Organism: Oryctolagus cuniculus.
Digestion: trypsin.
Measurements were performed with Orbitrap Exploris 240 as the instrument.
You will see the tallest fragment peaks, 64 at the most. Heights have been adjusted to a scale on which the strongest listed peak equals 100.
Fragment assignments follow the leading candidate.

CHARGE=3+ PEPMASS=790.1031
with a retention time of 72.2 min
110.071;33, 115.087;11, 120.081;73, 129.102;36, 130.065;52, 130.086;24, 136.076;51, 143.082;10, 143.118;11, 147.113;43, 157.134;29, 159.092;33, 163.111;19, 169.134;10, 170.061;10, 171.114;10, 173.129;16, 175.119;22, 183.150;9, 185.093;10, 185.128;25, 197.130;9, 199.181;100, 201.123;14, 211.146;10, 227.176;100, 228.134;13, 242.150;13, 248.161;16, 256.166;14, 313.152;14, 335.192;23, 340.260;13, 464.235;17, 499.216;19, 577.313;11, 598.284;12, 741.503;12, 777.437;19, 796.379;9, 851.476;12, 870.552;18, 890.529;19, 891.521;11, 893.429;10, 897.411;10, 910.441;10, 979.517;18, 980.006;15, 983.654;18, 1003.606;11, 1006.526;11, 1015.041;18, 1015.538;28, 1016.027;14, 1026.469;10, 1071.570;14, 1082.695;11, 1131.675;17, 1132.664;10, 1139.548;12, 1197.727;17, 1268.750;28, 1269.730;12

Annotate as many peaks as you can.
* 147.113 = y1 +K
* 248.161 = y2 +T
* 335.192 = y3 +S
* 464.235 = y4 +E
* 777.437 = y7 +SLL
* 890.529 = y8 +L
* 1003.606 = y9 +I
* 1131.675 = y10 +Q
* 979.517 = y18^2
* 1071.570 = y20^2 +IA
* 227.176 = b2 +LL
* 340.260 = b3 +I
* 129.102 = y1-H2O
* 130.086 = y1-NH3
* 159.092 = y3-H2O^2
* 1006.526 = y19-NH3^2
* 199.181 = a2
* 157.134 = IA-CO internal
* 173.129 = LS-CO internal
* 185.128 = IA internal
* 201.123 = LS internal
* 242.150 = QI internal
* 110.071 = Imm-H

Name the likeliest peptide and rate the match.
  LLIAGTESSDLHQILSLLESTK (near certain, 99%)

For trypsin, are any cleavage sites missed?
No missed cleavages.

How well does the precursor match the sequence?
Against the calculated m/z of 790.1038, the error is -0.9 ppm.

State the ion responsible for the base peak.
The peak at m/z 199.181 is a2: the first 2 residues (LL), charge 1+, minus CO.